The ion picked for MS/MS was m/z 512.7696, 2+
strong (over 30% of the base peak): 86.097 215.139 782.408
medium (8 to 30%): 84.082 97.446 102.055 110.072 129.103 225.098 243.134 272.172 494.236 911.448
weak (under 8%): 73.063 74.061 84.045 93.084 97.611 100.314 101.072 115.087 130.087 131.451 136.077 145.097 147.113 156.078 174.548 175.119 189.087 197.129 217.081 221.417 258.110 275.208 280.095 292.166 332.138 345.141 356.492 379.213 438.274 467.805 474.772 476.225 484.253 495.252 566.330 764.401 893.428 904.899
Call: IESEQYKK, probability 0.99
Calculated monoisotopic mass: 1023.5237 Da | Explained intensity: 75% | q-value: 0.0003 | Observed mass: 1023.525 Da | Order taken from the database: S3-E4
Fragment ions:
* 147.113 = y(1) +K
* 275.208 = y(2) +K
* 438.274 = y(3) +Y
* 566.330 = y(4) +Q
* 782.408 = y(6) +SE
* 911.448 = y(7) +E
* 243.134 = b(2) +IE
* 129.103 = y(1)-H2O
* 130.087 = y(1)-NH3
* 764.401 = y(6)-H2O
* 893.428 = y(7)-H2O
* 215.139 = a(2)
* 189.087 = int. ES-CO
* 217.081 = int. ES
* 258.110 = int. EQ
* 292.166 = int. YK
* 345.141 = int. SEQ
* 84.045 = E-H2O immonium
* 84.082 = K-NH3 immonium
* 86.097 = L/I immonium
* 101.072 = Q immonium
* 102.055 = E immonium
* 136.077 = Y immonium

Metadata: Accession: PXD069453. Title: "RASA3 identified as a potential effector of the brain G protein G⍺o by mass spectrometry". Biological source: Mus musculus. For digestion, trypsin was used. Setup: Q Exactive Plus, HCD.